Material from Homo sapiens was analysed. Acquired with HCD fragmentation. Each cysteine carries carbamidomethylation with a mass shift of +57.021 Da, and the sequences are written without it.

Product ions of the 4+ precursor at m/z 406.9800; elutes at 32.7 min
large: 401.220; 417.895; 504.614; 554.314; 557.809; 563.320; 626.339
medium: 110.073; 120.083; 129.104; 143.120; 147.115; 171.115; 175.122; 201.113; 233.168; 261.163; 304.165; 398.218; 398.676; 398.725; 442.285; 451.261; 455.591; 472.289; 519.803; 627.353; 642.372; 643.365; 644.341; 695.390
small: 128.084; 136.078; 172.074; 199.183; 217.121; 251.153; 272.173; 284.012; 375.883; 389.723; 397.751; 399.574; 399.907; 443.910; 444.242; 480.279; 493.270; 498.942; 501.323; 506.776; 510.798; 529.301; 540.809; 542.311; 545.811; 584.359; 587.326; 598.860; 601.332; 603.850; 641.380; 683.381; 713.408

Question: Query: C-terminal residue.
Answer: Arginine, i.e. R.

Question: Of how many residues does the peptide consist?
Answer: Residues: 14.

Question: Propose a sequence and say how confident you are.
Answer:
* LFLHGNRISSVPER, almost certain

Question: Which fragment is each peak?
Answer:
- 175.122: y1
- 304.165: y2
- 401.220: y3
- 201.113: y3^2
- 587.326: y5
- 529.301: y9^2
- 557.809: y10^2
- 626.339: y11^2
- 417.895: y11^3
- 455.591: y12^3
- 504.614: y13^3
- 261.163: b2
- 519.803: b9^2
- 563.320: b10^2
- 375.883: b10^3
- 510.798: b9-H2O^2
- 554.314: b10-H2O^2
- 603.850: b11-H2O^2
- 233.168: a2
- 542.311: parent^3
- 172.074: internal GN
- 251.153: internal LH
- 110.073: imm. H
- 120.083: imm. F

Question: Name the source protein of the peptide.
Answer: Reticulon-4 receptor (RTN4R, Q9BZR6), residues 183 to 196.

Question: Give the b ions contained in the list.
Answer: b2, b9 and b10.